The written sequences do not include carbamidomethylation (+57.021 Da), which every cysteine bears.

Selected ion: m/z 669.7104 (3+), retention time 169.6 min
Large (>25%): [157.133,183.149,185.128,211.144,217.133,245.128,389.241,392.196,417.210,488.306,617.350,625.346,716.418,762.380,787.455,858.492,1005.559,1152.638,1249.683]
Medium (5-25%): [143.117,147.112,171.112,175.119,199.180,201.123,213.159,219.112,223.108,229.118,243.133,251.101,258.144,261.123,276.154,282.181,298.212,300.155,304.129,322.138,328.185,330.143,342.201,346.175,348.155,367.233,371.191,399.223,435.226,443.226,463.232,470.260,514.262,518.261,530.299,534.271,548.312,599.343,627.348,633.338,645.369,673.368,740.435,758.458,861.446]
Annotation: y1 +K at 147.112; y2 +E at 276.154; y3 +L at 389.241; y4 +V at 488.306; y5 +E at 617.350; y6 +V at 716.418; y7 +A at 787.455; y8 +A at 858.492; y9 +F at 1005.559; y10 +F at 1152.638; y11 +P at 1249.683; y11++ at 625.346; b2 +AL at 185.128; b3 +L at 298.212; b5 +SY at 548.312; y2-H2O at 258.144; y5-H2O at 599.343; y12-NH3++ at 673.368; b4-H2O at 367.233; b5-H2O at 530.299; b6-H2O at 627.348; b7-H2O at 740.435; a2 at 157.133; internal AV-CO at 143.117; internal AV at 171.112; internal PL-CO at 183.149; internal LS at 201.123; internal PL at 211.144; internal VL at 213.159; internal PF-CO at 217.133; internal FA at 219.112; internal SY-CO at 223.108; internal VE at 229.118; internal LE at 243.133; internal PF at 245.128; internal SY at 251.101; internal YP at 261.123; internal AVE at 300.155; internal VEV at 328.185; internal SYP-H2O at 330.143; internal EVL at 342.201; internal SYP at 348.155; internal AAVE at 371.191; internal PFF at 392.196; internal AVEV at 399.223; internal PFFA at 463.232; internal PFFAA at 534.271; internal PFFAAV at 633.338
Rank 1: ALLSYPLPFFAAVEVLEK, 0.99
Modified residues: none
Theoretical neutral mass: 2006.1129 Da
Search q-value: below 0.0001
From protein: Vesicular inhibitory amino acid transporter (Slc32a1, O35633)
Residues: 390-407
Observed mass: 2006.109 Da
Order taken from the database: A1-L2, S4-Y5, P6-L7

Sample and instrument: Sampled organism(s): Mus musculus. Recorded for this sample: material: whole brain; genotype: wild type (Grb2 fl/fl control). Cleaved with trypsin. Instrument used: Q Exactive Plus. Fragmentation used: HCD.